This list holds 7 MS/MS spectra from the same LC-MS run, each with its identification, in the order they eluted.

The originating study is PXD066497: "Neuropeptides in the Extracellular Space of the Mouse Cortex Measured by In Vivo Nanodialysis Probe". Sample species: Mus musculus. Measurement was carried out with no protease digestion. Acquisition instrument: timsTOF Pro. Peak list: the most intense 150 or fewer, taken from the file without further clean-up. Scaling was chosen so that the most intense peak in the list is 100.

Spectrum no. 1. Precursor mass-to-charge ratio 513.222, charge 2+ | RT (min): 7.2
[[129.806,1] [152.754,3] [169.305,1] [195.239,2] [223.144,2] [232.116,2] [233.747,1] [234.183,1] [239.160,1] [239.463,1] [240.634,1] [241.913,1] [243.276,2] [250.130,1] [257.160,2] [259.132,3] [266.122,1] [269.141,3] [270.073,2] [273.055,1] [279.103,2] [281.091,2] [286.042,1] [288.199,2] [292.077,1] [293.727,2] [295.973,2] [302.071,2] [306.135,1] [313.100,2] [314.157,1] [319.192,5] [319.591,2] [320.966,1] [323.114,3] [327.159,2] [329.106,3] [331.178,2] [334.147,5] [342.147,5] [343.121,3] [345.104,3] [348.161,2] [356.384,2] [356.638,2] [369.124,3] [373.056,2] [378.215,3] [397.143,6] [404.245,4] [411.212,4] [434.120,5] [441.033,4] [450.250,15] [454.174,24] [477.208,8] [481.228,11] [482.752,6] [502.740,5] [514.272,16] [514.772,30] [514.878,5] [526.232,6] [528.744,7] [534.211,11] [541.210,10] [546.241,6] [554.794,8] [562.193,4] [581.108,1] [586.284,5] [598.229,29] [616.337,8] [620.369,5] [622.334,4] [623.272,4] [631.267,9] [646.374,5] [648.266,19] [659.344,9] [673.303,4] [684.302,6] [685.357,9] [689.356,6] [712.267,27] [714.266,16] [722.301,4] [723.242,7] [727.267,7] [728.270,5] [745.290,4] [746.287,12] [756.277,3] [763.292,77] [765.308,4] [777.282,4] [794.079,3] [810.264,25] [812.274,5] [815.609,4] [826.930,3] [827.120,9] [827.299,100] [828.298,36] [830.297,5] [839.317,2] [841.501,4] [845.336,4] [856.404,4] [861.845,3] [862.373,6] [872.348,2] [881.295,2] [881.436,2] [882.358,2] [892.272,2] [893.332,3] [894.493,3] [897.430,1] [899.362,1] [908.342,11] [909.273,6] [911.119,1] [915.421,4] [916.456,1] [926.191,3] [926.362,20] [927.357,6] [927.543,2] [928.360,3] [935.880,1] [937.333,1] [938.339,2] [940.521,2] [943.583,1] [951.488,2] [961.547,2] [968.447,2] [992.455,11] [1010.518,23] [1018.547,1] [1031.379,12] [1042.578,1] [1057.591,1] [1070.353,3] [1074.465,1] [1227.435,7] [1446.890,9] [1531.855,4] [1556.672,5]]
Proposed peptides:
- VVDNGSGM(+15.99)CK: near certain, 99%
Interpreted peaks: 454.174: y4 | 541.210: y5 +S | 598.229: y6 +G | 712.267: y7 +N | 356.638: y7^2 | 827.299: y8 +D | 926.362: y9 +V | 477.208: y5-CH4SO | 763.292: y8-CH4SO | 810.264: y8-NH3 | 908.342: y9-H2O | 828.298: y8 13C | 927.357: y9 13C | 928.360: y9 13C2

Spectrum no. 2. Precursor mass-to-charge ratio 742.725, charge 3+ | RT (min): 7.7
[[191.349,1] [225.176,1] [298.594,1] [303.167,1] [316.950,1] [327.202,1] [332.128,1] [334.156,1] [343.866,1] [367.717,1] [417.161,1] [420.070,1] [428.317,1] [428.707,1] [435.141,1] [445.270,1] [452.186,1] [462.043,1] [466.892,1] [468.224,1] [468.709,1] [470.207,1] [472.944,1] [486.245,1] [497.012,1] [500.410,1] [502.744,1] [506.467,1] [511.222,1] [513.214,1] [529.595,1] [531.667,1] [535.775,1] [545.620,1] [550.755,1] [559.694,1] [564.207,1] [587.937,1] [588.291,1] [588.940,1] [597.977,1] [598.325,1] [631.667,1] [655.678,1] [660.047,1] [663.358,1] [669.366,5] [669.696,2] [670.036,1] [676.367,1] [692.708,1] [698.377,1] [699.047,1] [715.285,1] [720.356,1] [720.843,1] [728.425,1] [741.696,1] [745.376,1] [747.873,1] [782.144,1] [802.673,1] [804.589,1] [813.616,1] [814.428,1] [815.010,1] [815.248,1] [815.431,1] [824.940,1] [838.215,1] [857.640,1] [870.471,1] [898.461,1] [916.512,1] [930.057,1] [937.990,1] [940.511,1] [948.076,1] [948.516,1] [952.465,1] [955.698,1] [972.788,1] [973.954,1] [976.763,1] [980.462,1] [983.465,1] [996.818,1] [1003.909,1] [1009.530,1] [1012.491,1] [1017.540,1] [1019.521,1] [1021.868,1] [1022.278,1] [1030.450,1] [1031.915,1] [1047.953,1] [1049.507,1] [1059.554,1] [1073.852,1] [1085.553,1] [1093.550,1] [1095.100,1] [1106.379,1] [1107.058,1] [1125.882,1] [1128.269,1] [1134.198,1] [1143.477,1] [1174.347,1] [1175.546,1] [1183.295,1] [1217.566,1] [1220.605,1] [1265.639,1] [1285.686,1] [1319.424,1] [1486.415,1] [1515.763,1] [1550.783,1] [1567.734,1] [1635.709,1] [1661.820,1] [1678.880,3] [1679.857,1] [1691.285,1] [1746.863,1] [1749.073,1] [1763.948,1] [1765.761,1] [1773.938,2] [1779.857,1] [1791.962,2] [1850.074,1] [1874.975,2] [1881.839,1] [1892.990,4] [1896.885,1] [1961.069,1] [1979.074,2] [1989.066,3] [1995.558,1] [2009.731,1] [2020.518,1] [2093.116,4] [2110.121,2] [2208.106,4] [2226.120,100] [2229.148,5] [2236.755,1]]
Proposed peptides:
- AMERFGSRNGKTSKKITISD: very likely, 90%
Protein match: Peptidyl-prolyl cis-trans isomerase A (Ppia, P17742)
Protein positions: 141-160
Protein's organism: Mus musculus
Interpreted peaks: 332.128: b3 +AME | 468.224: b8^2 | 1550.783: b14 | 1678.880: b15 +K | 1791.962: b16 +I | 2093.116: b19 +TIS | 1773.938: b16-H2O | 1989.066: b18-NH3

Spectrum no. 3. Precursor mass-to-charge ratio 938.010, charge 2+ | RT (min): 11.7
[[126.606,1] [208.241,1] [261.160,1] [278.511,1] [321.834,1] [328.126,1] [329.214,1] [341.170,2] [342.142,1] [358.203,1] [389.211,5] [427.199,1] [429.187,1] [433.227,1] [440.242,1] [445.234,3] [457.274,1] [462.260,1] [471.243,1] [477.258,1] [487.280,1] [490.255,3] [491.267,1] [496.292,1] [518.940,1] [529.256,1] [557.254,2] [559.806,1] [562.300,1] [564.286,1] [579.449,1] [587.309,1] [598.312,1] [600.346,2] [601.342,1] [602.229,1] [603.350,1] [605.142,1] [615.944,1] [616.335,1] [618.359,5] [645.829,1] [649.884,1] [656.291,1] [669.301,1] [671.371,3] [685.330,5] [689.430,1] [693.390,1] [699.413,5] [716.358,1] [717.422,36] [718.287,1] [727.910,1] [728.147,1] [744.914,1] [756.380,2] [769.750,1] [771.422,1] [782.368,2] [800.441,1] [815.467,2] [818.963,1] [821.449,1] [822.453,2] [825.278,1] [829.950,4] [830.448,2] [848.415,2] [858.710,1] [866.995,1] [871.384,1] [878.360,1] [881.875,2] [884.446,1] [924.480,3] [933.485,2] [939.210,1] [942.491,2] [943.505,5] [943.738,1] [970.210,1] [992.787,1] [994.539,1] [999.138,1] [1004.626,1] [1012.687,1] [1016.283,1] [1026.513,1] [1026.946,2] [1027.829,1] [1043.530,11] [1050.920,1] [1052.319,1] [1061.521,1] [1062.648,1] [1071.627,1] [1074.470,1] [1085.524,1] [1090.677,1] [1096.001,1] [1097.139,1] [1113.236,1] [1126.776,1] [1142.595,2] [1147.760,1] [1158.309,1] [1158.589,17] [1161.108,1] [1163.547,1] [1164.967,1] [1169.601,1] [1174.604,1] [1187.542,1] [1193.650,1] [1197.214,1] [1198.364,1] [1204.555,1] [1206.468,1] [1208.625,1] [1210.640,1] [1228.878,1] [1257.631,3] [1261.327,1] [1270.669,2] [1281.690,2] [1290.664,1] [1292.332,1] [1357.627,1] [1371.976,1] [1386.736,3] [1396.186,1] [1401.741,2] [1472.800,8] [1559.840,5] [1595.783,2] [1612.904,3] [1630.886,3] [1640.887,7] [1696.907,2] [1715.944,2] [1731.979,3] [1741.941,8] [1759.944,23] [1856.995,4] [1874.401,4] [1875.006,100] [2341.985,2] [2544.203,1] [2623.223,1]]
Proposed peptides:
- FLQTKVPETTQKASVTP: near certain, 99%
Protein match: GTP:AMP phosphotransferase AK3, mitochondrial (Ak3, Q9WTP7)
Protein positions: 211-227
Protein's organism: Mus musculus
Interpreted peaks: 1061.521: y10 | 1158.589: y11 +P | 693.390: y13^2 +KV | 261.160: b2 +FL | 389.211: b3 +Q | 490.255: b4 +T | 618.359: b5 +K | 717.422: b6 +V | 943.505: b8 +PE | 1401.741: b12 | 1472.800: b13 +A | 1559.840: b14 +S | 829.950: b15^2 +V | 1759.944: b16 +T | 1043.530: y10-H2O | 600.346: b5-H2O | 699.413: b6-H2O | 727.910: b13-H2O^2 | 771.422: b14-H2O^2 | 1640.887: b15-H2O | 821.449: b15-NH3^2 | 1741.941: b16-H2O | 689.430: a6 | 1875.006: parent | 329.214: int. TKV | 358.203: int. QTK | 457.274: int. QTKV | 557.254: int. PETTQ | 830.448: b15^2 13C

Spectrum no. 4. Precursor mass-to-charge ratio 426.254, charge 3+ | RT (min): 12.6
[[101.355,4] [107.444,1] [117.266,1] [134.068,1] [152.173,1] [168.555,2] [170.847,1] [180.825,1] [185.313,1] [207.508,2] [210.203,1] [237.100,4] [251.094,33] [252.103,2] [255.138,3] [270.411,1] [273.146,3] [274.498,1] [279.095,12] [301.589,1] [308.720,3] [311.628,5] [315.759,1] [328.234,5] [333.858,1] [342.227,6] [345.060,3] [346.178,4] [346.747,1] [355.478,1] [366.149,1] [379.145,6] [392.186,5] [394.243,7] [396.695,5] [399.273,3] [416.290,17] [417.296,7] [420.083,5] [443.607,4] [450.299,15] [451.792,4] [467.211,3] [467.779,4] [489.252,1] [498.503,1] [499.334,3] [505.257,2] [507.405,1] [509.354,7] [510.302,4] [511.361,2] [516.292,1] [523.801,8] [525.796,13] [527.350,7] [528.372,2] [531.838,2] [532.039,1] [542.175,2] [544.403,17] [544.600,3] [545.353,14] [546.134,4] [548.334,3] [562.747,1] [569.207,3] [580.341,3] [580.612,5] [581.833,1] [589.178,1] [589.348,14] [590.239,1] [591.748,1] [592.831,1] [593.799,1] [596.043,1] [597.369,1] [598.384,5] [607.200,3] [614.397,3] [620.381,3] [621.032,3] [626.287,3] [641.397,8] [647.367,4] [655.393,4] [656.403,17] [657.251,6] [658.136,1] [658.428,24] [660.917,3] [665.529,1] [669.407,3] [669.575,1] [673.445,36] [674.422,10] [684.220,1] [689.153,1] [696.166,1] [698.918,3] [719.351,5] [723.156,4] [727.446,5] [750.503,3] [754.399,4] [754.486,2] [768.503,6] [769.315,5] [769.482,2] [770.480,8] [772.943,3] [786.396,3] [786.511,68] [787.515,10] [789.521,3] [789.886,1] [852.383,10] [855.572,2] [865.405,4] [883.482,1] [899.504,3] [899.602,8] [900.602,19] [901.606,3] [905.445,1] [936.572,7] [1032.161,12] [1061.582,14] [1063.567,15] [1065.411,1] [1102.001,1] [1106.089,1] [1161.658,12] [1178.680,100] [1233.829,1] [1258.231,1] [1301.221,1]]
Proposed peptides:
- VDYLLEKLRK: very likely, 95%
Interpreted peaks: 416.290: y3 +LRK | 544.403: y4 +K | 673.445: y5 +E | 786.511: y6 +L | 899.602: y7 +L | 450.299: y7^2 | 531.838: y8^2 +Y | 589.348: y9^2 +D | 399.273: y3-NH3 | 656.403: y5-NH3 | 768.503: y6-H2O | 769.482: y6-NH3 | 580.341: y9-H2O^2 | 417.296: y3 13C | 787.515: y6 13C

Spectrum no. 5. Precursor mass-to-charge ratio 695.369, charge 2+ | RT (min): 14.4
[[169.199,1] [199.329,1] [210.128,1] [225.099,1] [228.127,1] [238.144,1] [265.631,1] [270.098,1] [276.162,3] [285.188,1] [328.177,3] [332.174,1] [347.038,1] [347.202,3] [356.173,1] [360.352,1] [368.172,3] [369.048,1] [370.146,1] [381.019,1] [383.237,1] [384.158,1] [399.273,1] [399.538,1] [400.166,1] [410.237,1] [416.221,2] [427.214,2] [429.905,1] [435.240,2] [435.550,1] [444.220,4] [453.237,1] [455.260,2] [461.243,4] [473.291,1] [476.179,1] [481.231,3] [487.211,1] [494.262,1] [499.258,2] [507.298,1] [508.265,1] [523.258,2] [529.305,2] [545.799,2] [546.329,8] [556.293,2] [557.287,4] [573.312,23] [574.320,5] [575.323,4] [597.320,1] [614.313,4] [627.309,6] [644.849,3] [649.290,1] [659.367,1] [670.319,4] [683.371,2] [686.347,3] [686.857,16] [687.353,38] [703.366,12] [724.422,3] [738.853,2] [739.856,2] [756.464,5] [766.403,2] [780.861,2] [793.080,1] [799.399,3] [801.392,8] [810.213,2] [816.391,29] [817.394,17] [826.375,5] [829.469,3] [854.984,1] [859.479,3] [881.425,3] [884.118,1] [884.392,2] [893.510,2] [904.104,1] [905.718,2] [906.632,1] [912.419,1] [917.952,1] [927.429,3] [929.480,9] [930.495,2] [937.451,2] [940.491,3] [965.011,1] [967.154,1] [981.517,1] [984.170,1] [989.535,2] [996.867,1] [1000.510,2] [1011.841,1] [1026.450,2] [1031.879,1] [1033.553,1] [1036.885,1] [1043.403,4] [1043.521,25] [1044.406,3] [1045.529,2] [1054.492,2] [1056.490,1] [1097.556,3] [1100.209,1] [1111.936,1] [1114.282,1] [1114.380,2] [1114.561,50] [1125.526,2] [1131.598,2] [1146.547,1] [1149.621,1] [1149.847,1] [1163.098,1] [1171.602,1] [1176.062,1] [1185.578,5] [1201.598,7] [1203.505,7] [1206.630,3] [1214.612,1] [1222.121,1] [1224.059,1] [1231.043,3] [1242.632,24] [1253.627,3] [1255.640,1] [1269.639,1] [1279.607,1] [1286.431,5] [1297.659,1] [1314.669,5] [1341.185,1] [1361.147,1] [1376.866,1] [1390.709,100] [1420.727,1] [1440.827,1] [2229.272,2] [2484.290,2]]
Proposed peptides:
- FKANLENPMRLG: near certain, 99%
Protein match: Pyruvate dehydrogenase protein X component, mitochondrial (Pdhx, Q8BKZ9)
Protein positions: 490-501
Protein's organism: Mus musculus
Interpreted peaks: 573.312: y5 | 687.353: y6 +N | 816.391: y7 +E | 929.480: y8 +L | 1043.521: y9 +N | 1114.561: y10 +A | 1242.632: y11 +K | 347.202: b3 +FKA | 461.243: b4 +N | 703.366: b6 +LE | 1045.529: b9 +NPM | 523.258: b9^2 | 1201.598: b10 +R | 1314.669: b11 +L | 556.293: y5-NH3 | 670.319: y6-NH3 | 1097.556: y10-NH3 | 444.220: b4-NH3 | 686.347: b6-NH3 | 799.399: b7-H2O | 1297.659: b11-NH3 | 686.857: parent-NH3^2 | 574.320: y5 13C | 575.323: y5 13C2 | 817.394: y7 13C

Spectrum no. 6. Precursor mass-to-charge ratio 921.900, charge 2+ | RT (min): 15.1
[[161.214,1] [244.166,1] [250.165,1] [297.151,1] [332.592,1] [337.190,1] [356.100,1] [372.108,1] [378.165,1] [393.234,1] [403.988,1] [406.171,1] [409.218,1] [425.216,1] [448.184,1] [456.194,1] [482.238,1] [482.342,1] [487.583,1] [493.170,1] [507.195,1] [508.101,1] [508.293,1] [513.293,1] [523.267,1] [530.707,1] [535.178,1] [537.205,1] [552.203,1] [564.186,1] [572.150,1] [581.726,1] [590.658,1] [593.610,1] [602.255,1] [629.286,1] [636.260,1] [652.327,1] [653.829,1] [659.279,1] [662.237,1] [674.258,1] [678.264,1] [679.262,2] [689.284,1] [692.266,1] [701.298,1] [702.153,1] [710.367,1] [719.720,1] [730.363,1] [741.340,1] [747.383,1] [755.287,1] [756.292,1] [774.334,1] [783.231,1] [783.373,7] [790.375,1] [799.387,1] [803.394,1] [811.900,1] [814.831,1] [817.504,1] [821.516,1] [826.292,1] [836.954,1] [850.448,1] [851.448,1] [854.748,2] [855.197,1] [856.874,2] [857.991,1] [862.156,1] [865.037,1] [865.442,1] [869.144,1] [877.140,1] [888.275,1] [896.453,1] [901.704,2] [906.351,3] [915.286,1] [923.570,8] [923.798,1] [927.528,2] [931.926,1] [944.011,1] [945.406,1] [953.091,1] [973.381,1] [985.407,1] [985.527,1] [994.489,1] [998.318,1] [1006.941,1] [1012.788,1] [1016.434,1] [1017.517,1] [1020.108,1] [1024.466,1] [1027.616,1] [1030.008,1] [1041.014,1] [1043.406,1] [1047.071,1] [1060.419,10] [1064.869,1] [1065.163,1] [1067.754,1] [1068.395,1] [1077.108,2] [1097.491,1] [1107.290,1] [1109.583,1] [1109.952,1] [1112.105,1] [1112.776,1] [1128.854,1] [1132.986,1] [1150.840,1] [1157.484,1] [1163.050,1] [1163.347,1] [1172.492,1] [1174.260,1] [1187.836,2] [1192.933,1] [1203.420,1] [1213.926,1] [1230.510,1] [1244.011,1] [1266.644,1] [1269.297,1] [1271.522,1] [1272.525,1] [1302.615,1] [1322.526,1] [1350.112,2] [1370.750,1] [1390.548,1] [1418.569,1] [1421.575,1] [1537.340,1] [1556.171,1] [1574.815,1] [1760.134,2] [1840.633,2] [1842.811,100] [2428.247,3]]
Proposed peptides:
- SEAAADREDDPNFFKM: very likely, 90%
Protein match: Glutamate dehydrogenase 1, mitochondrial (Glud1, P26443)
Protein positions: 54-69
Protein's organism: Mus musculus
Interpreted peaks: 425.216: y3 +FKM | 783.373: y6 +PNF | 945.406: b9 | 1060.419: b10 +D | 530.707: b10^2 | 1157.484: b11 +P | 1271.522: b12 +N | 636.260: b12^2 | 1418.569: b13 +F | 1043.406: b10-NH3 | 774.334: b14-H2O^2 | 1272.525: b12 13C

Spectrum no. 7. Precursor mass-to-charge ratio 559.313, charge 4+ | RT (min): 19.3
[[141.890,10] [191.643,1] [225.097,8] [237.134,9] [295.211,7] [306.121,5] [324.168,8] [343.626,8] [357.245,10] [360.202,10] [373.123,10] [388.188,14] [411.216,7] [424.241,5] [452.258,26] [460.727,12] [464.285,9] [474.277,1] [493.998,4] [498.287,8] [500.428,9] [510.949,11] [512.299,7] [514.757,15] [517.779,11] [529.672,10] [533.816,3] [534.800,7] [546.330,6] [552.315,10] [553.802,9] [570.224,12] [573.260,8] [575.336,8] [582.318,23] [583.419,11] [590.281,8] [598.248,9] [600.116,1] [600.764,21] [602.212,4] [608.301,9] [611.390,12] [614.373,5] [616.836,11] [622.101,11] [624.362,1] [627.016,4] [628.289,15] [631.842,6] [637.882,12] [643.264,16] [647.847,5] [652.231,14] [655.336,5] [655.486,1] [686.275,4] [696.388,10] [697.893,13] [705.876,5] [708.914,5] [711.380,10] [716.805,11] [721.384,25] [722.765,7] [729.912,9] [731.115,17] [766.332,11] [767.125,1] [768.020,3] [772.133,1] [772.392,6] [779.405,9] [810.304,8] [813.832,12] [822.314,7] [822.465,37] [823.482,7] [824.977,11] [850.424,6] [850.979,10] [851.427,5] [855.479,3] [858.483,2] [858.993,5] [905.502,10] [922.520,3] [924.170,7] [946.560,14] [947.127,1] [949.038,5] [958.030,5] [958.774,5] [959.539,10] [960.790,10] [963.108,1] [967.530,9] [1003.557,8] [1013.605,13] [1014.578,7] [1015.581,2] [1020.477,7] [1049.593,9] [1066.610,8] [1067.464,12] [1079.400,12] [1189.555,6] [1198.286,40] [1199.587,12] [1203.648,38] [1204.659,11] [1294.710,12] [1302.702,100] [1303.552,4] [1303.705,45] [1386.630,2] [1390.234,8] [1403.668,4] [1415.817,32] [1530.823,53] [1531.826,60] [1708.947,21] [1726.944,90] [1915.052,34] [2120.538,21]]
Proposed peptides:
- VHSKPAREQLGVLDITIGLTS: near certain, 99%
Protein match: Cytochrome c oxidase subunit 8A, mitochondrial (Cox8a, Q64445)
Protein positions: 26-46
Protein's organism: Mus musculus
Interpreted peaks: 237.134: b2 +VH | 324.168: b3 +S | 452.258: b4 +K | 905.502: b8 | 1203.648: b11 +QLG | 1302.702: b12 +V | 1415.817: b13 +L | 1530.823: b14 +D | 510.949: b14^3 | 822.465: b15^2 +I | 582.318: b16^3 +T | 1915.052: b18 +IG | 958.030: b18^2 | 1014.578: b19^2 +L | 1013.605: y10-H2O | 1726.944: b16-H2O | 949.038: b18-H2O^2 | 1204.659: b11 13C | 1303.705: b12 13C | 1531.826: b14 13C